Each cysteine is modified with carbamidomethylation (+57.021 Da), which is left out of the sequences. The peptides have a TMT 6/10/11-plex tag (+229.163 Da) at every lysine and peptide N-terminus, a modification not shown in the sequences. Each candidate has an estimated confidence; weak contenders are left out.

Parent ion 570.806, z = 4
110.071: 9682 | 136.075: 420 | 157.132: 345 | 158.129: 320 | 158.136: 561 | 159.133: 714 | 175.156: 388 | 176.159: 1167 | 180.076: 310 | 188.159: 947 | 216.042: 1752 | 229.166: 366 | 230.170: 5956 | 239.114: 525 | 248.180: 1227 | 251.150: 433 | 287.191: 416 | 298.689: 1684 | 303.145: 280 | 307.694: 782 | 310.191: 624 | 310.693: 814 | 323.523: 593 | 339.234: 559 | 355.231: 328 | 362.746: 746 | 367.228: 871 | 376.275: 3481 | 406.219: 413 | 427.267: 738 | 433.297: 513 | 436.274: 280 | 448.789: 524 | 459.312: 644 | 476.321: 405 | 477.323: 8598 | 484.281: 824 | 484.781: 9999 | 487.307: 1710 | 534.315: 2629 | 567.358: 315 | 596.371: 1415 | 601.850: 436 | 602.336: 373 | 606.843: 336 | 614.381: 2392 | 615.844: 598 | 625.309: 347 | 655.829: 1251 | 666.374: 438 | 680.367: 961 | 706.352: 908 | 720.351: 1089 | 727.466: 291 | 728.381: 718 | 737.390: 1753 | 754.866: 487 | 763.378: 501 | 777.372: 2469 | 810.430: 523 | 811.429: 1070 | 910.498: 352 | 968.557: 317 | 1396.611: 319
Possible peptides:
1) HKEDVY(+79.97)ENLHTK (0.99)
PTMs: phosphorylation on Y6
Molecular formula: C90[13C]12H162N22[15N]3O31P
Monoisotopic mass: 2279.1920 Da
Share of listed intensity explained: 74%
Backbone bonds with an ion: 11 of 11
Species: Homo sapiens
Residues whose order the peaks leave open: none
Fragment assignments:
484.781: b4^2
110.071: imm(H)
477.323: y2
230.170: whole tag
376.275: y1
534.315: b5^2
777.372: b8^2
614.381: y3
216.042: imm(Y(ph))
487.307: KE internal
298.689: y3-18^2
596.371: y3-18
655.829: b6^2
720.351: b7^2
367.228: b1
307.694: y3^2
362.746: b2^2
427.267: b3^2
459.312: y2-18
323.523: b4^3
339.234: a1
239.114: HT internal
251.150: LH internal
136.075: imm(Y)
602.336: KED internal
355.231: y4-18^2
968.557: b4
727.466: y4

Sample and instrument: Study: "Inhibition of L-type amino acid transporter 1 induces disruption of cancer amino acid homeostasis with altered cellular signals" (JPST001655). organism=Homo sapiens. Proteins were subjected to digestion with trypsin. Instrument used: Q Exactive.